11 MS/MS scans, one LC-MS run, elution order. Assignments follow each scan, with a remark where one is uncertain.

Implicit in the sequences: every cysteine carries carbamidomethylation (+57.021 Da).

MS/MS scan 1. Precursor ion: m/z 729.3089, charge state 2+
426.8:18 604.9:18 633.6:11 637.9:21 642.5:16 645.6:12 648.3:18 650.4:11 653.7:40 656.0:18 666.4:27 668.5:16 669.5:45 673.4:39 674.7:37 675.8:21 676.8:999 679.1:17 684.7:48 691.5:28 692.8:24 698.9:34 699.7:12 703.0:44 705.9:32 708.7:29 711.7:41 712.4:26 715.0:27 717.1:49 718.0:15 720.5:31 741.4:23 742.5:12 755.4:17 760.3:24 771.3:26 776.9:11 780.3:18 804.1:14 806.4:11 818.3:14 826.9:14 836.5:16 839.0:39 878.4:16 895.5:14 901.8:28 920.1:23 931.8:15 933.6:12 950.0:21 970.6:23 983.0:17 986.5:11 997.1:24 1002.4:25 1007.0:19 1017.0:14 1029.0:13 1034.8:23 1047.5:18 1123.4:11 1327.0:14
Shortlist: unassigned

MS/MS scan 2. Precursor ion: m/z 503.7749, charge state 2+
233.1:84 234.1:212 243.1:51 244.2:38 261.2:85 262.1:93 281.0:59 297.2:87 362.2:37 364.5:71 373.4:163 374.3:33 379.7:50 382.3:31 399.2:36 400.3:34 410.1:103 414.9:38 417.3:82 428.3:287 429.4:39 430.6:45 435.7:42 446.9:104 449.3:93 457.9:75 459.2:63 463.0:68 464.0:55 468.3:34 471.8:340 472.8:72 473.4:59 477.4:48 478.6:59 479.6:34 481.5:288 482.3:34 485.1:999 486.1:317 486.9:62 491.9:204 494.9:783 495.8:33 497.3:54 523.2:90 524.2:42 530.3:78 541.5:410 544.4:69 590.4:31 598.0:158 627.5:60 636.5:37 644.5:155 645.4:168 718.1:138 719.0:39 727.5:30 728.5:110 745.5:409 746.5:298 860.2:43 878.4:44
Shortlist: unknown

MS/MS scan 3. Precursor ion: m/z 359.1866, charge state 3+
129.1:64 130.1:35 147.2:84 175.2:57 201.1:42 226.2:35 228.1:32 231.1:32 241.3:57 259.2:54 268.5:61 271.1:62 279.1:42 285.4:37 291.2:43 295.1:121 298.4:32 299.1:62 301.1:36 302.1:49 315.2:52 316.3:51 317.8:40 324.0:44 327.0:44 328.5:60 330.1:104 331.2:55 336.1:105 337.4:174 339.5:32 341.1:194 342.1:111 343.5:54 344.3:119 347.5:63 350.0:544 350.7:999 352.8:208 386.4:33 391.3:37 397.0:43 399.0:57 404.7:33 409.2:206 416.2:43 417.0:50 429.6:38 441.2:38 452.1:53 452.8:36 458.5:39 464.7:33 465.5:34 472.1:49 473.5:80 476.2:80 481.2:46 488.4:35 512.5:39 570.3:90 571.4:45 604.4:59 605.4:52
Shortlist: no peptide assigned

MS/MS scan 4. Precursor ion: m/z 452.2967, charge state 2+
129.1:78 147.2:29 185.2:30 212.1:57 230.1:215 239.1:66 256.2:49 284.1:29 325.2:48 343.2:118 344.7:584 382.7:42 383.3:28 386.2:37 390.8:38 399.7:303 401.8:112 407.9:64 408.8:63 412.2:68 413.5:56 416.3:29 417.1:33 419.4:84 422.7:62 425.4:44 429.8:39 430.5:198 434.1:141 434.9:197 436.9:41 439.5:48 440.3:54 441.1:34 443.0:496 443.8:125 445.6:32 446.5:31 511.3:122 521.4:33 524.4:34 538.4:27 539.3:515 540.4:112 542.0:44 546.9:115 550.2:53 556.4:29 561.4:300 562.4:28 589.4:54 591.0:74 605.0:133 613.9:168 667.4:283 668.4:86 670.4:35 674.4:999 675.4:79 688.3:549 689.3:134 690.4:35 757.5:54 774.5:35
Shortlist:
  TKLITTVK: low
Fragment annotation: 147.2 y1 +K; 561.4 y5; 674.4 y6 +L; 401.8 y7²⁺ +K; 230.1 b2 +TK; 343.2 b3 +L; 757.5 b7; 129.1 y1-H2O; 212.1 b2-H2O; 325.2 b3-H2O; 539.3 b5-H2O; 443.0 prec-H2O²⁺; 562.4 y5 13C; 675.4 y6 13C

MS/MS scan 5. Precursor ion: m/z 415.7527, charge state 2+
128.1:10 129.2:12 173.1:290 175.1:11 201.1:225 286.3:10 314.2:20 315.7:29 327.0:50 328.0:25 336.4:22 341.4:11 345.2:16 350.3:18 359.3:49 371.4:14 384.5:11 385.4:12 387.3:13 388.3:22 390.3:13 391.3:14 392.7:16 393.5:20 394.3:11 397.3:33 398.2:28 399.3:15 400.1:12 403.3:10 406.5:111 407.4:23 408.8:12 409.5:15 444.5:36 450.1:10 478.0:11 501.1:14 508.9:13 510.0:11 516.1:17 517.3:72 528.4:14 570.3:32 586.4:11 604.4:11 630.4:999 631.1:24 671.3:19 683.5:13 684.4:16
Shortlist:
  TVIEQIK: low
Fragment annotation: 388.3 y3 +QIK; 517.3 y4 +E; 630.4 y5 +I; 315.7 y5²⁺; 201.1 b2 +TV; 173.1 a2; 406.5 prec-H2O²⁺

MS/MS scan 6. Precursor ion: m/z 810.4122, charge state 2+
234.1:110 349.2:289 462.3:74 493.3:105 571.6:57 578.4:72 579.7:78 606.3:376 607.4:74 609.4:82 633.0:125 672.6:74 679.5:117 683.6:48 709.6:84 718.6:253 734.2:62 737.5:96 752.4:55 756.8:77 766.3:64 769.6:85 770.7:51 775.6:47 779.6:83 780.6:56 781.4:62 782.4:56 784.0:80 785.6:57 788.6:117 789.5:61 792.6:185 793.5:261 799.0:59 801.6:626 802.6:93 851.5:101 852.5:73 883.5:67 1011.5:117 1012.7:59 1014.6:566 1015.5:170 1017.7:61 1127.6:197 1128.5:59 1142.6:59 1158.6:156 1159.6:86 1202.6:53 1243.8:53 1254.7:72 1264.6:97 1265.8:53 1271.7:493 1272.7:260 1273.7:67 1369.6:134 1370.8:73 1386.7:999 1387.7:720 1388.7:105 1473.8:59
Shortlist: no reliable match

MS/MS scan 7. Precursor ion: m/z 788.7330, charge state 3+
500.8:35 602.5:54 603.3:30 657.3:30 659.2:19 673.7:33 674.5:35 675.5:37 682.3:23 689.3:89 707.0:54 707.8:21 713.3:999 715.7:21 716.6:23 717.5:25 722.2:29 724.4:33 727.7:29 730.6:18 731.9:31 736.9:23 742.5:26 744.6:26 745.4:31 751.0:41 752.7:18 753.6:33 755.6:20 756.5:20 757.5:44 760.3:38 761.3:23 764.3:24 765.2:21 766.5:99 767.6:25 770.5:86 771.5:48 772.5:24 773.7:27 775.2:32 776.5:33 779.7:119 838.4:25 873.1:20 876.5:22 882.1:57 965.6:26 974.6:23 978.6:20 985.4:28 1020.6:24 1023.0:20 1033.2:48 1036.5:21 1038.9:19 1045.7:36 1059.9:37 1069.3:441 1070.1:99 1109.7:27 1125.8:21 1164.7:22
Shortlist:
  SRGQTAILFDEVDSGVSGQAAQK: low
Fragment annotation: 689.3 y7; 770.5 y8-H2O

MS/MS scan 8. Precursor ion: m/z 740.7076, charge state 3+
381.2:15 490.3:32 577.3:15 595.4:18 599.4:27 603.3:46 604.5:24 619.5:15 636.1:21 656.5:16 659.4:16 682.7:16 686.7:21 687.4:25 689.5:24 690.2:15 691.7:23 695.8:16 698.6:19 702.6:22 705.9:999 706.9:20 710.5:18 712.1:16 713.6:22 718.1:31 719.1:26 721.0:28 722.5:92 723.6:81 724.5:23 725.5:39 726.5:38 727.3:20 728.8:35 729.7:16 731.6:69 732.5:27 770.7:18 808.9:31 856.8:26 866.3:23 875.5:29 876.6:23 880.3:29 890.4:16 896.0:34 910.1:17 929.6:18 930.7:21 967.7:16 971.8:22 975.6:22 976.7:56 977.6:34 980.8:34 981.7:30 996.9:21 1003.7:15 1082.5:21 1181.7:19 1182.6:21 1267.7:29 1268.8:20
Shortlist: unknown

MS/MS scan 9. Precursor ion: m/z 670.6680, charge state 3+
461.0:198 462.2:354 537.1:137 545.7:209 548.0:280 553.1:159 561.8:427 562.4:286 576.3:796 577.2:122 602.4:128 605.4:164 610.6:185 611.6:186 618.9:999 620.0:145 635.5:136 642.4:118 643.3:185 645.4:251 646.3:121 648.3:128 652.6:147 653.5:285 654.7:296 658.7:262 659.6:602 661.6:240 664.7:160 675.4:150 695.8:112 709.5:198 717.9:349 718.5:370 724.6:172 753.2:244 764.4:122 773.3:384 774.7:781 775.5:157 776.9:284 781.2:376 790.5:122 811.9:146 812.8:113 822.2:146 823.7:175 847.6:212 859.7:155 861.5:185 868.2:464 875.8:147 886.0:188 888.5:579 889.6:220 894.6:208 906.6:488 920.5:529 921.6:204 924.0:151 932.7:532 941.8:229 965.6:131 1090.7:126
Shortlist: unknown

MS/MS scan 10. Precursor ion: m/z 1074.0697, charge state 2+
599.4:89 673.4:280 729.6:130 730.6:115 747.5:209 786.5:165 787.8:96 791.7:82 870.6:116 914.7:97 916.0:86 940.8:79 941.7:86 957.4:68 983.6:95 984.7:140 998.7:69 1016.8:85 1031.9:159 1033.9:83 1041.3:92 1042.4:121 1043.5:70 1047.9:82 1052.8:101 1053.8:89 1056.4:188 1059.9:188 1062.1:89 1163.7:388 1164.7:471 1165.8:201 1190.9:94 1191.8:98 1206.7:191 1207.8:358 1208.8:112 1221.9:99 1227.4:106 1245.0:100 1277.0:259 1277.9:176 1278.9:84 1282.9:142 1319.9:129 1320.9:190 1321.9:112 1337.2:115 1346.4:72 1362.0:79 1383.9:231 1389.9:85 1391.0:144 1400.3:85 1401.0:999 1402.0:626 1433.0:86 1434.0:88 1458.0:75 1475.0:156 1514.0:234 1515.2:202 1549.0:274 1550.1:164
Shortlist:
  GTNFDVLPLIYQLPNESVK: moderate
Fragment annotation: 673.4 y6; 786.5 y7 +L; 914.7 y8 +Q; 1190.9 y10 +IY; 1401.0 y12 +PL; 1514.0 y13 +L; 747.5 b7; 957.4 b9 +PL; 1362.0 b12 +IYQ; 1475.0 b13 +L; 1383.9 y12-NH3; 729.6 b7-H2O; 940.8 b9-NH3; 1052.8 b10-H2O; 1458.0 b13-NH3; 1402.0 y12 13C; 1515.2 y13 13C

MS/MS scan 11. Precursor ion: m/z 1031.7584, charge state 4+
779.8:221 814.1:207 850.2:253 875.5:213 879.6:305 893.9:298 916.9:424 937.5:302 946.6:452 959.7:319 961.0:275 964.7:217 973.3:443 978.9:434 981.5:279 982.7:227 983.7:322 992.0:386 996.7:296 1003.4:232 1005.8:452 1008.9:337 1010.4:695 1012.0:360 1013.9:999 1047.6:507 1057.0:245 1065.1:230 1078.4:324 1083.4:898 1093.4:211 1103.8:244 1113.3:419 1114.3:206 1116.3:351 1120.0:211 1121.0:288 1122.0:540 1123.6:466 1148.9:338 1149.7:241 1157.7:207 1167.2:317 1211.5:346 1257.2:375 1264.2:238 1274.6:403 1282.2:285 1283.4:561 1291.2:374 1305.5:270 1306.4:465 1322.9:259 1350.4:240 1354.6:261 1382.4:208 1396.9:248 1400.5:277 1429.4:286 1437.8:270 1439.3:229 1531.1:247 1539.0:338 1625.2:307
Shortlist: no reliable match

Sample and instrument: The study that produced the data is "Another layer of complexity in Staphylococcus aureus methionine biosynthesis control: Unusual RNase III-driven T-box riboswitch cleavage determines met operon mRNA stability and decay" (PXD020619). The sample was taken from Staphylococcus aureus subsp. aureus str. Newman. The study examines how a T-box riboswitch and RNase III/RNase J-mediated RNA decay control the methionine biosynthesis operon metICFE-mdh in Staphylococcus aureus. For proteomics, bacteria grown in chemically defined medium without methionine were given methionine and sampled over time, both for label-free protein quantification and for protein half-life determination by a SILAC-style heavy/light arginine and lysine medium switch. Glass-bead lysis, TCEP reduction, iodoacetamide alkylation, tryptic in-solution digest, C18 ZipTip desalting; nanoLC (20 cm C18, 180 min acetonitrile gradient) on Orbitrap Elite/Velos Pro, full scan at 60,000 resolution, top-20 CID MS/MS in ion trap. Peptides were generated by digestion with trypsin. Fragmentation mode: CID. Expect fragment mass errors of up to 0.5 m/z.